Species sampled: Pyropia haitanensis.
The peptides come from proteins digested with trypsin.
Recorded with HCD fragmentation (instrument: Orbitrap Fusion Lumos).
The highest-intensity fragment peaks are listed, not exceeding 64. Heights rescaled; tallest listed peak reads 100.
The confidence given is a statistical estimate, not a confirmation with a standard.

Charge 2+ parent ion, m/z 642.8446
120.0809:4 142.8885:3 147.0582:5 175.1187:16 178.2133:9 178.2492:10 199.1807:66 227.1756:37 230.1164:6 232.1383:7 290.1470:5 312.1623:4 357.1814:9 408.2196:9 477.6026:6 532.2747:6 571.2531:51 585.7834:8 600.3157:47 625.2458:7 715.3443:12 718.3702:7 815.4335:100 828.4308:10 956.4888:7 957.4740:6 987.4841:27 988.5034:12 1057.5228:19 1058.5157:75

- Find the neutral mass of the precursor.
  1283.675 Da, where the mass equals 2 times (m/z − 1.00728).

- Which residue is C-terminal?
  Arginine, symbol R.

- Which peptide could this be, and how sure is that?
  LLAGDPSVLEDR
Assignment confidence: very strong

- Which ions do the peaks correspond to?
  {"y1": 175.12, "a2": 199.18, "b2": 227.18, "y2": 290.15, "int(LAGD)": 357.18, "y7 2+": 408.22, "y4": 532.27, "y6": 718.37, "y7": 815.43, "y9": 987.48, "y10": 1058.52}

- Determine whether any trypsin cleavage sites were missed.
  Count: 0.